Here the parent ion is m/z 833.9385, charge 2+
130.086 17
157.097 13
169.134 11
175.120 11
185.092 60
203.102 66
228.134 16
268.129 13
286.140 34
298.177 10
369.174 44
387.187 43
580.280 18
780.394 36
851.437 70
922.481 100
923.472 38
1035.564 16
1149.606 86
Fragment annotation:
mz,ion
175.120,y1 +R
580.280,y5
780.394,y7 +SL
851.437,y8 +A
922.481,y9 +A
1035.564,y10 +L
1149.606,y11 +N
203.102,b2 +TT
185.092,b2-H2O
286.140,b3-H2O
387.187,b4-H2O
228.134,internal IN
Proposed peptides:
#1 TTTTINLAASLANYGR (99%)
Chemical formula: C71H119N21O25
Theoretical neutral mass: 1665.8686 Da
Mass error: -3.7 ppm
Bond coverage: 8 of 15
Observed mass: 1665.862 Da

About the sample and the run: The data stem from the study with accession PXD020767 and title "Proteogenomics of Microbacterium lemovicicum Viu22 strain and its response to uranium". Organism(s): Microbacterium sp. LEw-1055. Conditions of this sample: strain: Viu22. Enzyme used for proteolysis: trypsin. Instrument of acquisition: Q Exactive HF.